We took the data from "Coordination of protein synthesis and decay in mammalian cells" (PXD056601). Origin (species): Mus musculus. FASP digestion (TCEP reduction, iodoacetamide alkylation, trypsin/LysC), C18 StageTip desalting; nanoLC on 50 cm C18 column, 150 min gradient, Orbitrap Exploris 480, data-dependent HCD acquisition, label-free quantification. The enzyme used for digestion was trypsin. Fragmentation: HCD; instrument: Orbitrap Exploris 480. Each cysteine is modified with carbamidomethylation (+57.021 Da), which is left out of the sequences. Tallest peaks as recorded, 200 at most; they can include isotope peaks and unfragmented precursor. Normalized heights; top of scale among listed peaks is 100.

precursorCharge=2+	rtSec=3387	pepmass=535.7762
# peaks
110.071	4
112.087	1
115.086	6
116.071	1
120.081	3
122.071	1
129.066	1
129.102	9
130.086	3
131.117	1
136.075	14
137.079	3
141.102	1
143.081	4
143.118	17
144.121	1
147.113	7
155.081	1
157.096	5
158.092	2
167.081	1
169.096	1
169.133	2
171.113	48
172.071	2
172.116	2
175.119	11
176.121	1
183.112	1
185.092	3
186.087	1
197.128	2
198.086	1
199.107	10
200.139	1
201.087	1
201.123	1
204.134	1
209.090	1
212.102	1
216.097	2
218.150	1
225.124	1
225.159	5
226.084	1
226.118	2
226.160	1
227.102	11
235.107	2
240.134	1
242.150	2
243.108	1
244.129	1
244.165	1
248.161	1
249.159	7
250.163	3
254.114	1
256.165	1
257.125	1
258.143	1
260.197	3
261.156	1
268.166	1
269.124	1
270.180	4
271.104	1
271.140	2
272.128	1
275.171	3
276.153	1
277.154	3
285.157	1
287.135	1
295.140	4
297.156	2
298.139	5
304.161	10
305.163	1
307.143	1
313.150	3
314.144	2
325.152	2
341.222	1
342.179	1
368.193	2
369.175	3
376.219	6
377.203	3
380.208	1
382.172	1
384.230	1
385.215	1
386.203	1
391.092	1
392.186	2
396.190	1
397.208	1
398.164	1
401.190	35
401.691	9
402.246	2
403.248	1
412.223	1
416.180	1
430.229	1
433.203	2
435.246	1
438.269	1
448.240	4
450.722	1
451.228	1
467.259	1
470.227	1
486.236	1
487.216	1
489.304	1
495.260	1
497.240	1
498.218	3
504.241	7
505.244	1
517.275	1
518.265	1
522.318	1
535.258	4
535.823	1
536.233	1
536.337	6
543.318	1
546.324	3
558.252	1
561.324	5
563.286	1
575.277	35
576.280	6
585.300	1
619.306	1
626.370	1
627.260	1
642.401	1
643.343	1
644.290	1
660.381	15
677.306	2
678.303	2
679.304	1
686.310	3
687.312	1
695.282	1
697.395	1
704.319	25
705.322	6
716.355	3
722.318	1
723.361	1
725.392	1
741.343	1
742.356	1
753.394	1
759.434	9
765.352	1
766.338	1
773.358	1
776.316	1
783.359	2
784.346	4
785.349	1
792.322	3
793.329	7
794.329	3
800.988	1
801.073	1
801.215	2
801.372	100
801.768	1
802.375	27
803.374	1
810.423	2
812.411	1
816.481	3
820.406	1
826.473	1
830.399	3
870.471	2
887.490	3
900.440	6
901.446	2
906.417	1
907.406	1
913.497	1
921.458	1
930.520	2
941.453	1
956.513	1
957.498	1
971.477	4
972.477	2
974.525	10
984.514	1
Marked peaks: y1 +R 175.119 | y2 +E 304.161 | y3 +E 433.203 | y4 +A 504.241 | y5 +A 575.277 | y6 +E 704.319 | y7 +P 801.372 | y7++ 401.190 | y8 +V 900.440 | y8++ 450.722 | y9 +A 971.477 | b2 +VA 171.113 | b3 +V 270.180 | y1-NH3 158.092 | y2-NH3 287.135 | y3-NH3 416.180 | y4-NH3 487.216 | y5-NH3 558.252 | y6-H2O 686.310 | y7-H2O 783.359 | y7-NH3 784.346 | y7-H2O++ 392.186 | a2 143.118 | internal-AA-CO 115.086 | internal-AA 143.081 | internal-VP-CO 169.133 | internal-VP 197.128 | internal-PE-CO 199.107 | internal-EA 201.087 | internal-PE-H2O 209.090 | internal-PE 227.102 | internal-AVP 268.166 | internal-PEA 298.139 | internal-PEAA 369.175 | internal-AVPE 397.208 | internal-PEAAE 498.218 | internal-PEAAEE 627.260 | imm. R-NH3 112.087 | a2 iso1 144.121 | b2 iso1 172.116 | y1 iso1 176.121 | y2 iso1 305.163 | y7++ iso1 401.691 | y8++ iso1 451.228 | y4 iso1 505.244 | y5 iso1 576.280 | y6-H2O iso1 687.312 | y6 iso1 705.322 | y7-NH3 iso1 785.349 | y7 iso1 802.375 | y7 iso2 803.374 | y8 iso1 901.446 | y9 iso1 972.477
Candidate: VAVPEAAEER (confidence 99%)
Explained intensity: 60%; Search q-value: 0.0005; Source protein: Eukaryotic translation initiation factor 3 subunit B (Eif3b, Q8JZQ9); Species: Mus musculus; Cleavage: one end was not made by the enzyme; Stretches of unproven order: none